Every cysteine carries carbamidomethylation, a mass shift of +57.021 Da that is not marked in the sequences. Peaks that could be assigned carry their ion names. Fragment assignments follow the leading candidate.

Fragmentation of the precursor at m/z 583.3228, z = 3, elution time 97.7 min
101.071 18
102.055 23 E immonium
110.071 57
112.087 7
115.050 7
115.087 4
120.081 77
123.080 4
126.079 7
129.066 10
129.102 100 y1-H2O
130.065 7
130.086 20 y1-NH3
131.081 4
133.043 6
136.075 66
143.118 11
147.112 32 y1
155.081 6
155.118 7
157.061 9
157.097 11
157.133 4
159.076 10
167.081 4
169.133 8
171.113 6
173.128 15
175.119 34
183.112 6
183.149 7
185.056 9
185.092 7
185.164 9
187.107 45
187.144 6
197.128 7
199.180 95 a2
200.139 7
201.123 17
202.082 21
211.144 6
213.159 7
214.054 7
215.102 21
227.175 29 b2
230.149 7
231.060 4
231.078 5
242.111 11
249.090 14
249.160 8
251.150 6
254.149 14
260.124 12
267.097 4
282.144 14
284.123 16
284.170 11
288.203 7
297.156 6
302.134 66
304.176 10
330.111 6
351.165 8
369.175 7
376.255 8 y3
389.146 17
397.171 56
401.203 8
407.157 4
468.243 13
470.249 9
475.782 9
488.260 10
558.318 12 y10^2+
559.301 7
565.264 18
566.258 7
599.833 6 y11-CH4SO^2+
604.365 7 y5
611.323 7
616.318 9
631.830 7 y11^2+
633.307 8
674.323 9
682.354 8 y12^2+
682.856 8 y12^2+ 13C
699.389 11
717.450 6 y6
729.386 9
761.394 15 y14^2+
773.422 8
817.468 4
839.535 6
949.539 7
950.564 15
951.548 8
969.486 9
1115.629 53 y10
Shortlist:
* LLSATM[Oxidation]PSDVLEVTKK	0.99
Error: +1.6 ppm | Bonds covered: 8 of 15 | Protein: Eukaryotic initiation factor 4A-I (EIF4A1, P60842) | Residues: 211-226 | Organism: Homo sapiens

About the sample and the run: Taxon: Homo sapiens. Experimental condition: strain: primary erythroid progenitor (CFU-E) cells; material: whole cell lysate; clinical group: healthy donor; treatment: unstimulated, growth factor deprived; method: label-free LC-MS/MS, Q Exactive. Precursors were fragmented using HCD.